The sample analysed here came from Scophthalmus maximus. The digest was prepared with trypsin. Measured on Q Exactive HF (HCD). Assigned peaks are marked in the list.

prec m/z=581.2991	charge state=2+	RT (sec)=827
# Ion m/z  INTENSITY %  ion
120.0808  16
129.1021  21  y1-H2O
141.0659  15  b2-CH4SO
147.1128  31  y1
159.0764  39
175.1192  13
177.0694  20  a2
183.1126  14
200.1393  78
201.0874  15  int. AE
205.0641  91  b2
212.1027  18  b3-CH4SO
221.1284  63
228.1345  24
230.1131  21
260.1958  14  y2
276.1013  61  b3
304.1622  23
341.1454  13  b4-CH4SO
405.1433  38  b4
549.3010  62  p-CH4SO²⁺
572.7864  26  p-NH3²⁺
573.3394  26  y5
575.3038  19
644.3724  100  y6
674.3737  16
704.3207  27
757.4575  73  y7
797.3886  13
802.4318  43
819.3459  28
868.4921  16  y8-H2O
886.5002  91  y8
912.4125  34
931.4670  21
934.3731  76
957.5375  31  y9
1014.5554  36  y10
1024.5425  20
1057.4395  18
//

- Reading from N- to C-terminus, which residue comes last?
  K, that is, lysine.

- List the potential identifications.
  1) M(ox)GAEIANQALK (99%)

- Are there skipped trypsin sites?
  No missed sites.

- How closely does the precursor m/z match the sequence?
  Theoretical m/z 581.3003; mass error -2.0 ppm.